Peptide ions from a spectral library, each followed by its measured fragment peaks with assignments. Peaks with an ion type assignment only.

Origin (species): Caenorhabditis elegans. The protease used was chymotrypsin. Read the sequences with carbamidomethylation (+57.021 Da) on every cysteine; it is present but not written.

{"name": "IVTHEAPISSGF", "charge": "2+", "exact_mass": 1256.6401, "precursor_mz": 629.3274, "masses": [120.08, 145.06, 147.08, 157.06, 166.09, 175.07, 183.15, 185.17, 211.14, 213.16, 214.08, 223.11, 232.09, 239.11, 267.11, 280.17, 298.18, 310.14, 320.14, 338.15, 368.16, 379.16, 397.17, 433.26, 439.19, 467.23, 552.32, 562.30, 580.31, 607.31, 623.35, 633.34, 651.35, 720.41, 730.39, 748.40, 833.49, 861.48, 930.51, 948.52, 1017.54, 1035.55, 1074.56, 1092.57], "heights": [25, 5, 3, 5, 59, 4, 7, 7, 4, 4, 9, 47, 2, 7, 5, 3, 4, 9, 3, 6, 11, 6, 4, 3, 15, 4, 6, 2, 39, 7, 9, 8, 100, 4, 2, 34, 10, 19, 9, 6, 3, 2, 3, 4], "label": ["imm F", "internal SG", "internal SS-CO", "internal SS-H2O", "y1", "internal SS", "internal PI-CO", "a2", "internal PI", "b2", "internal SSG-H2O", "y2", "internal SSG", "internal TH", "internal HE", "internal PIS-H2O", "internal PIS", "y3", "internal HEA-H2O", "internal HEA", "internal THE", "y4-H2O", "y4", "b4-H2O", "internal THEA", "internal VTHE", "a5", "b5-H2O", "b5", "y6", "a6", "b6-H2O", "b6", "a7", "b7-H2O", "b7", "a8", "b8", "b9-H2O", "b9", "b10-H2O", "b10", "b11-H2O", "b11"]}
Confidence: 0.99

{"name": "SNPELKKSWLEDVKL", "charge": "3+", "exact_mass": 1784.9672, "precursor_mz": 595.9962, "masses": [159.09, 174.09, 185.06, 202.08, 242.19, 260.20, 340.19, 358.16, 359.27, 603.34, 716.42, 744.43, 989.53, 1099.62, 1117.63, 1245.72, 1584.90], "heights": [30, 28, 48, 100, 26, 90, 32, 16, 56, 37, 27, 20, 25, 19, 20, 16, 78], "label": ["imm W", "a2", "b2-NH3", "b2", "y2-H2O", "y2", "internal PEL", "internal LED", "y3", "y5", "y6", "y12^2+", "y8", "y9-H2O", "y9", "y10", "y13"]}
Confidence: 0.99

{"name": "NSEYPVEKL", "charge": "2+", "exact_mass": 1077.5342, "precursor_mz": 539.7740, "masses": [132.10, 136.08, 174.09, 184.07, 202.08, 260.20, 313.11, 326.17, 331.13, 371.23, 389.24, 454.27, 488.31, 489.24, 585.36, 748.42], "heights": [12, 100, 14, 4, 20, 18, 8, 17, 12, 8, 10, 8, 4, 5, 39, 10], "label": ["y1", "imm Y", "a2", "b2-H2O", "b2", "y2", "b3-H2O", "internal PVE", "b3", "y3-H2O", "y3", "internal PVEK", "y4", "internal EYPV", "y5", "y6"]}
Confidence: 0.99

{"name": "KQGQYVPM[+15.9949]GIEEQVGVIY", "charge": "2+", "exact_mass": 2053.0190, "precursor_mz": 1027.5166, "masses": [256.17, 270.18, 285.16, 295.17, 302.12, 314.15, 349.15, 369.14, 387.15, 415.20, 425.22, 442.24, 448.22, 477.21, 503.25, 544.24, 605.31, 673.29, 676.38, 686.36, 687.35, 704.37, 948.46, 1005.49, 1054.57, 1090.57, 1118.57, 1247.61, 1312.66, 1376.65, 1504.71], "heights": [9, 4, 5, 15, 14, 6, 14, 10, 6, 24, 4, 6, 10, 7, 4, 23, 12, 20, 19, 5, 15, 100, 8, 10, 7, 11, 22, 11, 5, 12, 6], "label": ["internal VGV", "internal GVI", "internal QVG", "y2", "internal PM[+15.9949]G", "internal QGQ", "internal GQY", "internal EEQ-H2O", "internal EEQ", "internal PM[+15.9949]GI", "b4-NH3", "b4", "internal GQYV", "internal QGQY", "b9^2+", "internal PM[+15.9949]GIE", "b5", "internal PM[+15.9949]GIEE", "a6", "b6-H2O", "b6-NH3", "b6", "b8", "b9", "b10-CH4SO", "a10", "b10", "b11", "b12-CH4SO", "b12", "b13"]}
Confidence: 0.99